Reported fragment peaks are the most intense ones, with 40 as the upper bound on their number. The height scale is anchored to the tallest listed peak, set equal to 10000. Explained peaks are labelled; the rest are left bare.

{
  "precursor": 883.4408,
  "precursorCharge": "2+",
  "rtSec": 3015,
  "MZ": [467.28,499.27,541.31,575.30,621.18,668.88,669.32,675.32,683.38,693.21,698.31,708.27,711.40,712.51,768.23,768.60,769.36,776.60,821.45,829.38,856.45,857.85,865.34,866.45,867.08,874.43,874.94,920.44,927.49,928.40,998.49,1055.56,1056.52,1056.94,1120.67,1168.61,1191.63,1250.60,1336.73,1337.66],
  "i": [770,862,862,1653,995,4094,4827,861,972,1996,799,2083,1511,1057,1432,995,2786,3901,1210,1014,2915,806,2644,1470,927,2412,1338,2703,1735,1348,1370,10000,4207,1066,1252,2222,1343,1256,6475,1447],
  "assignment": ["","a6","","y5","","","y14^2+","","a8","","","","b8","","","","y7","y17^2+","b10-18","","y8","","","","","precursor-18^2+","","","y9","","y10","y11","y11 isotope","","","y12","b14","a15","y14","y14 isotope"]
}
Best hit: VDGSAPAIGAASGHSLEAR
Estimated confidence: very high
Molecular formula: C73H120N24O27 | Calculated mass: 1764.8755 Da | Bond coverage: 9 of 18 | Measured neutral mass: 1764.867 Da

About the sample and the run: The sample analysed here came from Prymnesium parvum. Recorded for this sample: strain: 12B1; material: lyophilized cell pellet; extract: tryptic peptides (urea/SDS lysate). Proteins were digested with trypsin. Data were collected with CID fragmentation on Orbitrap Fusion. The fragment scans are low resolution (about ±0.5 m/z).